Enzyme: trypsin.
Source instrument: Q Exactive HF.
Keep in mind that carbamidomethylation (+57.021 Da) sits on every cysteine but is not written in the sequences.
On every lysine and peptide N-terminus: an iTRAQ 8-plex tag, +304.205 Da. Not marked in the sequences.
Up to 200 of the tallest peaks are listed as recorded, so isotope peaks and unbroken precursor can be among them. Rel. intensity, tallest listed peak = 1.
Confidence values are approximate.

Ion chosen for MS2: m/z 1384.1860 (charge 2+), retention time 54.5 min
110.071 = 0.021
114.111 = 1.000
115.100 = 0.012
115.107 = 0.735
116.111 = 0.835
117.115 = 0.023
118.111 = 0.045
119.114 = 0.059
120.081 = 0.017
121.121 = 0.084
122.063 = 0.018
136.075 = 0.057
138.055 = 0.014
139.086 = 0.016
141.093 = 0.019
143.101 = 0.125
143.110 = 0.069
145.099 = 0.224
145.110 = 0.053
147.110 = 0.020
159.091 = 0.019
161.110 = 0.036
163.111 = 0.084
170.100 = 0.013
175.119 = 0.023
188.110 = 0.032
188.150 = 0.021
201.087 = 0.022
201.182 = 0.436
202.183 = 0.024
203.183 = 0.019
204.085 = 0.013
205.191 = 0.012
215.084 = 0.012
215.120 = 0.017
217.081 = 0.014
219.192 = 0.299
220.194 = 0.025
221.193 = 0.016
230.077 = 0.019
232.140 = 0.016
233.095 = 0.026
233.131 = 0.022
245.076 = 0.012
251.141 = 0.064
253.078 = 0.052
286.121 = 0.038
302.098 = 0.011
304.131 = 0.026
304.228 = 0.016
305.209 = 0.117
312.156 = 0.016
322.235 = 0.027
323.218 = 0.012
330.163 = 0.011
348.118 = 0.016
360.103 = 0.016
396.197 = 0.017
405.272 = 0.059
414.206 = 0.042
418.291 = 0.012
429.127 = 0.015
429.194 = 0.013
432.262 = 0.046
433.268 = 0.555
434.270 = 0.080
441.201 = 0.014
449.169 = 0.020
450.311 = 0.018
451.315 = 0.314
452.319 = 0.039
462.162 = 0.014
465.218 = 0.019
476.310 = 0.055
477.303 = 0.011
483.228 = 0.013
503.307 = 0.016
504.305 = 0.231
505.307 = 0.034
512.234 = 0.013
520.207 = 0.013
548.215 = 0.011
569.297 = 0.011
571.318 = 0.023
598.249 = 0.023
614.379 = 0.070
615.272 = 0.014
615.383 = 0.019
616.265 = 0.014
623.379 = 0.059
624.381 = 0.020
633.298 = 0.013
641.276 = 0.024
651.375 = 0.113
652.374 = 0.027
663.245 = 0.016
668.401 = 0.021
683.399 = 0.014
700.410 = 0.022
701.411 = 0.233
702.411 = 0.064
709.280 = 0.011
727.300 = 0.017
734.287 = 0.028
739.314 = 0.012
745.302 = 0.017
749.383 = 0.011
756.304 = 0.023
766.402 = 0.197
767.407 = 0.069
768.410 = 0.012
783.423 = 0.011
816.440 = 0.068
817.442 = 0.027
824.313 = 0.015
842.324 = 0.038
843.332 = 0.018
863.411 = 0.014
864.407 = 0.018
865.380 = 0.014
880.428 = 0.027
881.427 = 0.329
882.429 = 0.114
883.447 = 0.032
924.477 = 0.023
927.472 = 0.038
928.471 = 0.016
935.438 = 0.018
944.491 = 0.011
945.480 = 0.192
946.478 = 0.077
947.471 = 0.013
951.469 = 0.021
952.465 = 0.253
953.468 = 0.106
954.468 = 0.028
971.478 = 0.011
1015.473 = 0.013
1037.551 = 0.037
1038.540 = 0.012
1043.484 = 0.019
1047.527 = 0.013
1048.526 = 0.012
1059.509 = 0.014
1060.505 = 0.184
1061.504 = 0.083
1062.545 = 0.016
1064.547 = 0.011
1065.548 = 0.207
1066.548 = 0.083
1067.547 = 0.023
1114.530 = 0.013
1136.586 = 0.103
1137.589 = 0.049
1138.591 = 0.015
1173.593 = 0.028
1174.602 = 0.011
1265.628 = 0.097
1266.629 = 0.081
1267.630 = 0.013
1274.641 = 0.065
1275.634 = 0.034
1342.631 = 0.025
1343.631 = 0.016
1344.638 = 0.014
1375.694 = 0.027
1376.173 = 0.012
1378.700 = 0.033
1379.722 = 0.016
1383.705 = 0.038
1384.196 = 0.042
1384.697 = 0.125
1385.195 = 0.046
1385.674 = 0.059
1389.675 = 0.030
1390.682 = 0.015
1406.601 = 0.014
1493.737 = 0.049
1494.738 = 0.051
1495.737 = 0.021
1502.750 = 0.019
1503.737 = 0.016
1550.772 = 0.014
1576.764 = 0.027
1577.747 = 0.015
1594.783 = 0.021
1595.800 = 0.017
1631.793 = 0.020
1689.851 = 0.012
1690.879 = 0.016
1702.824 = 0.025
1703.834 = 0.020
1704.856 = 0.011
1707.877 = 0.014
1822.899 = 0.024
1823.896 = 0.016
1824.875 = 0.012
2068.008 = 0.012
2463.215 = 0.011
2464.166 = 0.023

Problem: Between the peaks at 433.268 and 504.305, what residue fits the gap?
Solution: With a residue mass of 71.037, alanine (A) matches the gap of 71.037.

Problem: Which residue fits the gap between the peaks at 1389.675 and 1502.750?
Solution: Here the gap is 113.075, a match for leucine or isoleucine (L/I) with its residue mass of 113.084.

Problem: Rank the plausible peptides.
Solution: {"QAFDDAIAELDTLN[Deamidated]EDSYK": "99%"}

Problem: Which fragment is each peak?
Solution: 114.111 -> reporter; 115.107 -> reporter; 116.111 -> reporter; 117.115 -> reporter; 118.111 -> reporter; 119.114 -> reporter; 121.121 -> reporter; 136.075 -> immonium Y; 201.087 -> int AE; 217.081 -> int DT; 245.076 -> int N[Deamidated]E; 302.098 -> int DDA; 312.156 -> int LDT-H2O; 330.163 -> int LDT; 360.103 -> int N[Deamidated]ED; 405.272 -> a1; 429.194 -> int AELD; 433.268 -> b1; 434.270 -> b1 isotope; 449.169 -> int AFDD; 451.315 -> y1; 452.319 -> y1 isotope; 476.310 -> a2; 504.305 -> b2; 505.307 -> b2 isotope; 614.379 -> y2; 615.383 -> y2 isotope; 623.379 -> a3; 624.381 -> a3 isotope; 651.375 -> b3; 652.374 -> b3 isotope; 683.399 -> y3-H2O; 701.411 -> y3; 702.411 -> y3 isotope; 766.402 -> b4; 767.407 -> b4 isotope; 768.410 -> b4 2nd isotope; 816.440 -> y4; 817.442 -> y4 isotope; 863.411 -> b5-H2O; 864.407 -> b5-NH3; 881.427 -> b5; 882.429 -> b5 isotope; 927.472 -> y5-H2O; 928.471 -> y5-H2O isotope; 935.438 -> b6-NH3; 945.480 -> y5; 946.478 -> y5 isotope; 952.465 -> b6; 953.468 -> b6 isotope; 954.468 -> b6 2nd isotope; 1037.551 -> a7; 1043.484 -> y6-NH3; 1060.505 -> y6; 1061.504 -> y6 isotope; 1065.548 -> b7; 1066.548 -> b7 isotope; 1067.547 -> b7 2nd isotope; 1136.586 -> b8; 1137.589 -> b8 isotope; 1138.591 -> b8 2nd isotope; 1173.593 -> y7; 1174.602 -> y7 isotope; 1265.628 -> b9; 1266.629 -> b9 isotope; 1267.630 -> b9 2nd isotope; 1274.641 -> y8; 1275.634 -> y8 isotope; 1378.700 -> b10; 1384.196 -> precursor 2+; 1384.697 -> precursor 2+ isotope; 1385.195 -> precursor 2+ 2nd isotope; 1389.675 -> y9; 1390.682 -> y9 isotope; 1493.737 -> b11; 1494.738 -> b11 isotope; 1495.737 -> b11 2nd isotope; 1502.750 -> y10; 1576.764 -> b12-H2O; 1577.747 -> b12-NH3; 1594.783 -> b12; 1595.800 -> b12 isotope; 1631.793 -> y11; 1689.851 -> b13-H2O; 1702.824 -> y12; 1703.834 -> y12 isotope; 1707.877 -> b13; 1822.899 -> b14; 1823.896 -> b14 isotope

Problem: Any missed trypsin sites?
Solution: Zero.

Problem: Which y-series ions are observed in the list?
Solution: y1, y2, y3, y4, y5, y6, y7, y8, y9, y10, y11 and y12.

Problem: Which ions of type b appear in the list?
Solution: b1, b2, b3, b4, b5, b6, b7, b8, b9, b10, b11, b12, b13 and b14.